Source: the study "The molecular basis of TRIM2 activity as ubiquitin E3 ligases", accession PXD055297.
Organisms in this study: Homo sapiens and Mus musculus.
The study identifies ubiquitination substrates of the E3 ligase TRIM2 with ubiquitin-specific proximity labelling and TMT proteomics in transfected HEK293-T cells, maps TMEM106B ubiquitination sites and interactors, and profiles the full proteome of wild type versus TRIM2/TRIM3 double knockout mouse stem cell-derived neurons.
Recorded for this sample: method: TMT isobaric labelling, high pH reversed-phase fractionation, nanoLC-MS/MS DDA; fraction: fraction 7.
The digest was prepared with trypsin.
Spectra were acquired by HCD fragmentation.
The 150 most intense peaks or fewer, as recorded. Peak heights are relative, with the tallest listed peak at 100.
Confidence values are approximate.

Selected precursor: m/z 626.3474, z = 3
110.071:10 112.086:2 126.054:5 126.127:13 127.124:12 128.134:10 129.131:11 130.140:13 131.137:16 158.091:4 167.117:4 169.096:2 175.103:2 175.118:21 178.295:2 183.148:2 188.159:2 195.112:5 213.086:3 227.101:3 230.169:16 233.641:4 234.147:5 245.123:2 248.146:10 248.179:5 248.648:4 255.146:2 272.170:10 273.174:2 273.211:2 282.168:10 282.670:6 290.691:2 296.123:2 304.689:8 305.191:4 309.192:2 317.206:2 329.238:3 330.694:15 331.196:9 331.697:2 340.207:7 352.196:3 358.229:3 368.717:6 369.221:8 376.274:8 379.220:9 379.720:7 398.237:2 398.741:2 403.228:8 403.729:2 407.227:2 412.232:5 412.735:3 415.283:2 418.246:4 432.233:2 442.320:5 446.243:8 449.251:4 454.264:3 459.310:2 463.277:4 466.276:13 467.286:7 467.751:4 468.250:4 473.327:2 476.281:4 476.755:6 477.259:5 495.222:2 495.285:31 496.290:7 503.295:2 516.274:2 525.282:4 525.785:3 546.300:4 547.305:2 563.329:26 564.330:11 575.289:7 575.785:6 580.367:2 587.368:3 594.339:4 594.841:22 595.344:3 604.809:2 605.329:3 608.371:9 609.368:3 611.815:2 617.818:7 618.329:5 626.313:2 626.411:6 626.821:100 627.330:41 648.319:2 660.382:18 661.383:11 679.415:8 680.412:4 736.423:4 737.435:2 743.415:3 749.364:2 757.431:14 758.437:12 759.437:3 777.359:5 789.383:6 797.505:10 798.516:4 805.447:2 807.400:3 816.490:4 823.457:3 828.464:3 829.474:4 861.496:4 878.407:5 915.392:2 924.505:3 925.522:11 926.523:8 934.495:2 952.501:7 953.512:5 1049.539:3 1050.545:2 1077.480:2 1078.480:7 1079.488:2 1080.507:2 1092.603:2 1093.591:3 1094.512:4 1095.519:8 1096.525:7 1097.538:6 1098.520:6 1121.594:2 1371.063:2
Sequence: (tmt)-AGHLAGSEPAPPPPPPR (confident)
Monoisotopic mass: 1876.0158 Da
Precursor mass error: +2.4 ppm
Share of listed intensity explained: 55%
Source protein: Catenin delta-2 (Ctnnd2, O35927)
Fragment ions: 110.071 H immonium, 112.086 R-17 immonium, 126.127 reporter, 127.124 reporter, 128.134 reporter, 129.131 reporter, 130.140 reporter, 131.137 reporter, 158.091 y1-17, 167.117 internal-PP-28, 169.096 internal-PA, 175.118 y1, 195.112 internal-PP, 227.101 internal-EP, 230.169 intact tag, 233.641 y4(2+), 248.146 b3(2+), 248.648 b3(2+)+i, 255.146 y2-17, 272.170 y2, 273.174 y2+i, 273.211 a1, 282.168 y5(2+), 282.670 y5(2+)+i, 304.689 b4(2+), 305.191 b4(2+)+i, 330.694 y6(2+), 331.196 y6(2+)+i, 331.697 y6(2+)+2i, 340.207 b5(2+), 352.196 y3-17, 358.229 b2, 368.717 b6(2+), 369.221 y3, 379.220 y7(2+), 379.720 y7(2+)+i, 403.228 b7-18(2+), 403.729 b7-18(2+)+i, 412.232 b7(2+), 412.735 b7(2+)+i, 449.251 y4-17, 466.276 y4, 467.286 a3, 467.751 b8-18(2+), 468.250 b8-18(2+)+i, 476.755 b8(2+), 477.259 b8(2+)+i, 495.285 b3, 496.290 b3+i, 516.274 b9-18(2+), 525.282 b9(2+), 525.785 b9(2+)+i, 546.300 y5-17, 547.305 y5-17+i, 563.329 y5, 564.330 y5+i, 608.371 b4, 660.382 y6, 661.383 y6+i, 736.423 b6, 757.431 y7, 758.437 y7+i, 759.437 y7+2i, 805.447 b7-18, 823.457 b7, 828.464 y8, 924.505 a8, 925.522 y9, 926.523 y9+i, 934.495 b8-18, 952.501 b8, 953.512 b8+i